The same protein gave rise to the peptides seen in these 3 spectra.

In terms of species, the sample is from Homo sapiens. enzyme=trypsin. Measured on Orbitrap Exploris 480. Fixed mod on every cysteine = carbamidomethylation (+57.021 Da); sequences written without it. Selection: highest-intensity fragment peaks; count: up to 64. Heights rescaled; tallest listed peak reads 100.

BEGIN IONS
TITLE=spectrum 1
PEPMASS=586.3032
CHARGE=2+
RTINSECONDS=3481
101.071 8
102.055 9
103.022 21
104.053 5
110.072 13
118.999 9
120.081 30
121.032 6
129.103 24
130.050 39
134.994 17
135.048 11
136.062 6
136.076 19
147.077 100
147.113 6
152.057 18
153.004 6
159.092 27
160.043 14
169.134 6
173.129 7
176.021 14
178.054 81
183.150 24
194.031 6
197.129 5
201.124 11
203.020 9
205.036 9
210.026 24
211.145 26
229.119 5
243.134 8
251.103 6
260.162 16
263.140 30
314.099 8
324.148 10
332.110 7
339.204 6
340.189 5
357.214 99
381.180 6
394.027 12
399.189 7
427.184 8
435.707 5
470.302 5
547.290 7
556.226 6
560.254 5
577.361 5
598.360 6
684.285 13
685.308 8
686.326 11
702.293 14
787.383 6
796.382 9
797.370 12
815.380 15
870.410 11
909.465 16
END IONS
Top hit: EDSLEAGLPLQ
Reliability: 99%
Peaks accounted for:
* 147.077 = y1
* 260.162 = y2
* 357.214 = y3
* 470.302 = y4
* 598.360 = y6
* 332.110 = b3
* 702.293 = b7
* 815.380 = b8
* 130.050 = y1-17
* 243.134 = y2-17
* 339.204 = y3-18
* 340.189 = y3-17
* 314.099 = b3-18
* 427.184 = b4-18
* 556.226 = b5-18
* 684.285 = b7-18
* 797.370 = b8-18
* 102.055 = a1
* 787.383 = a8
* 101.071 = imm Q

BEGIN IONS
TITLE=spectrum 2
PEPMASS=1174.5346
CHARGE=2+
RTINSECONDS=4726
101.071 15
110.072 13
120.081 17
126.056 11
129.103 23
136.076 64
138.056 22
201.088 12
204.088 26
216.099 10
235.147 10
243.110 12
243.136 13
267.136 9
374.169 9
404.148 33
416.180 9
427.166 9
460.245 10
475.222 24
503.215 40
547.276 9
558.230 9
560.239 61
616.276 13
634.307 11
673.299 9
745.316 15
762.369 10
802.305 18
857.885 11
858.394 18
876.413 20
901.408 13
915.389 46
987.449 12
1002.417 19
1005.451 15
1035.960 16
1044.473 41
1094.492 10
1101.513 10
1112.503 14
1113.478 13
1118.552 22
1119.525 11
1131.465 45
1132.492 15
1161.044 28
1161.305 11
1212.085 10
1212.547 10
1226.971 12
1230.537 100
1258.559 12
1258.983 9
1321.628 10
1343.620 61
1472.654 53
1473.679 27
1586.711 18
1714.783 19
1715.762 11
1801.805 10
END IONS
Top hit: HSGFEDELSEVLENQSSQAEL
Reliability: 99%
Peaks accounted for:
* 460.245 = y4
* 547.276 = y5
* 634.307 = y6
* 762.369 = y7
* 876.413 = y8
* 1005.451 = y9
* 1118.552 = y10
* 558.230 = b5
* 802.305 = b7
* 915.389 = b8
* 1002.417 = b9
* 1131.465 = b10
* 1230.537 = b11
* 1343.620 = b12
* 1472.654 = b13
* 1586.711 = b14
* 1714.783 = b15
* 857.885 = b15^2
* 1801.805 = b16
* 901.408 = b16^2
* 1044.473 = b19^2
* 243.136 = y2-18
* 858.394 = y8-18
* 987.449 = y9-18
* 1101.513 = y10-17
* 1035.960 = b19-17^2
* 201.088 = internal AE
* 216.099 = internal QS
* 243.110 = internal NQ
* 374.169 = internal SSQA
* 416.180 = internal SQAE
* 101.071 = imm Q
* 110.072 = imm H
* 120.081 = imm F

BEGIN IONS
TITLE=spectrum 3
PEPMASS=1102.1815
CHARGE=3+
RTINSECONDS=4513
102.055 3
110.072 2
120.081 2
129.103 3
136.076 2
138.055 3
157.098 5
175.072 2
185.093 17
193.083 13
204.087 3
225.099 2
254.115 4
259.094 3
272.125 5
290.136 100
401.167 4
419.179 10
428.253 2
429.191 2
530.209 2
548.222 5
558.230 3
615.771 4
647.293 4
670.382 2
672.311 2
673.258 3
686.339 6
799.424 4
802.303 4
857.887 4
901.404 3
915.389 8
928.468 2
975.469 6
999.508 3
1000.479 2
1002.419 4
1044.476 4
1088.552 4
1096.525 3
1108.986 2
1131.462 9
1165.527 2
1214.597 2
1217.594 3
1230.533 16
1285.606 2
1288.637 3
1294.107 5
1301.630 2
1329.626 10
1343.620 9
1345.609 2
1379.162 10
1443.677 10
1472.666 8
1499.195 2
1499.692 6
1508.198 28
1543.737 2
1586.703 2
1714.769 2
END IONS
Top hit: HSGFEDELSEVLENQSSQAELKEAVEEPSS
Reliability: 99%
Peaks accounted for:
* 193.083 = y2
* 290.136 = y3
* 419.179 = y4
* 548.222 = y5
* 647.293 = y6
* 975.469 = y9
* 1088.552 = y10
* 1217.594 = y11
* 1288.637 = y12
* 225.099 = b2
* 429.191 = b4
* 558.230 = b5
* 673.258 = b6
* 802.303 = b7
* 915.389 = b8
* 1002.419 = b9
* 1131.462 = b10
* 1230.533 = b11
* 615.771 = b11^2
* 1343.620 = b12
* 672.311 = b12^2
* 1472.666 = b13
* 1586.703 = b14
* 1714.769 = b15
* 857.887 = b15^2
* 901.404 = b16^2
* 1044.476 = b19^2
* 1108.986 = b20^2
* 1165.527 = b21^2
* 1294.107 = b23^2
* 1329.626 = b24^2
* 1379.162 = b25^2
* 1443.677 = b26^2
* 1508.198 = b27^2
* 175.072 = y2-18
* 272.125 = y3-18
* 401.167 = y4-18
* 530.209 = y5-18
* 1499.195 = b27-18^2
* 1499.692 = b27-17^2
* 157.098 = internal PS-28
* 185.093 = internal PS
* 259.094 = internal EE
* 428.253 = internal KEAV
* 102.055 = imm E
* 110.072 = imm H
* 120.081 = imm F

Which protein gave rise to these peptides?
Chromogranin-A (CHGA, P10645).

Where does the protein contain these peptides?
HSGFEDELSEVLENQSSQAEL (97-117), HSGFEDELSEVLENQSSQAELKEAVEEPSS (97-126), EDSLEAGLPLQ (400-410).

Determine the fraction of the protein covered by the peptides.
Out of 457 residues, 41; that is 9%.